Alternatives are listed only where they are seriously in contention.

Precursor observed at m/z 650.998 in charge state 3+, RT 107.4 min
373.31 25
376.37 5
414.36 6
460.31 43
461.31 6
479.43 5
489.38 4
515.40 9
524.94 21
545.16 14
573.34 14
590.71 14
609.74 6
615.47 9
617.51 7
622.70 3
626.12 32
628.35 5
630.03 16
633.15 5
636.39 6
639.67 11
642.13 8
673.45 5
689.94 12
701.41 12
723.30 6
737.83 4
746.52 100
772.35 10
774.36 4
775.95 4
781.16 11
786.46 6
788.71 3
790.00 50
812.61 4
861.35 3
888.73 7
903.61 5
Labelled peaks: 373.31 [y3]; 460.31 [y4]; 573.34 [y5]; 701.41 [y6]; 772.35 [y7]; 903.61 [y8]; 414.36 [b2]; 774.36 [b5]; 524.94 [b7^2]; 590.71 [b8^2]; 626.12 [b9^2]; 689.94 [b10^2]; 746.52 [b11^2]; 790.00 [b12^2]; 781.16 [b12-H2O^2]; 461.31 [y4 M+1]
Peptide call: (tmt)-AISC(cam)LNC(cam)MAQLSPTR
How sure: almost certain, 99%
Modifications: a TMT 6/10/11-plex tag on the N-terminus, carbamidomethylation on C4 and carbamidomethylation on C7 | Monoisotopic mass: 1949.9688 Da | Matched intensity: 70% | Bond coverage: 8 of 14 | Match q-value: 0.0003 | Source protein: Wolframin (WFS1, O76024) | Order taken from the database: A1-I2, S3-L5, N6-C7, P13-R15

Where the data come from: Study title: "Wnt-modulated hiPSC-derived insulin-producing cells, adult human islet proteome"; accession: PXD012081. Species: Homo sapiens. Conditions of this sample: run type: fraction series; material: hiPSC-derived pancreatic endocrine cells and adult pancreatic islets (mixed in TMT pool); extract: basic pH reversed-phase peptide fraction. Cleavage enzyme: trypsin. Setup: Orbitrap Fusion, CID. MS2 resolution: low (0.5 m/z tolerance).